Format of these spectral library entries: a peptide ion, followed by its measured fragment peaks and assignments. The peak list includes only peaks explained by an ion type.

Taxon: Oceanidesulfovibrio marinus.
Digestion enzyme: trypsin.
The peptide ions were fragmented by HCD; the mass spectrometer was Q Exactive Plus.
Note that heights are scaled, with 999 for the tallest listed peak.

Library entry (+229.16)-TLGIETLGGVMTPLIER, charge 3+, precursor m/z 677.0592
102.0554 174 imm(E)
104.0532 117 imm(M)
171.1127 90 internal LG
175.1189 396 y1
183.1492 63 internal PL-CO
187.1440 157 internal TL-CO
205.1004 64 internal MT-CO
211.1440 115 internal PL
214.1185 86 internal GGV
215.1390 72 internal TL
228.1342 95 internal LGG
230.1700 52 tag ion
233.0953 125 internal MT
272.1599 64 internal TLG
304.1611 114 y2
314.1943 258 y5^2+
331.2173 79 b1
417.2450 95 y3
421.2332 67 y7-H2O^2+
444.3012 113 b2
501.3229 459 b3
530.3291 69 y4
586.4117 88 a4
610.3556 91 y5-NH3
614.4071 727 b4
627.3819 814 y5
715.4545 51 a5
728.4297 570 y6
743.4495 793 b5
826.4868 554 b6-H2O
841.4597 89 y7-H2O
844.4973 796 b6
859.4700 999 y7
939.5703 68 b7-H2O
957.5818 112 b7
958.5328 127 y8
1014.6031 119 b8
1015.5577 310 y9
1054.5698 71 y10-H2O
1071.6243 450 b9
1072.5812 825 y10
1170.6921 58 b10
1185.6628 50 y11
Reliability: 99%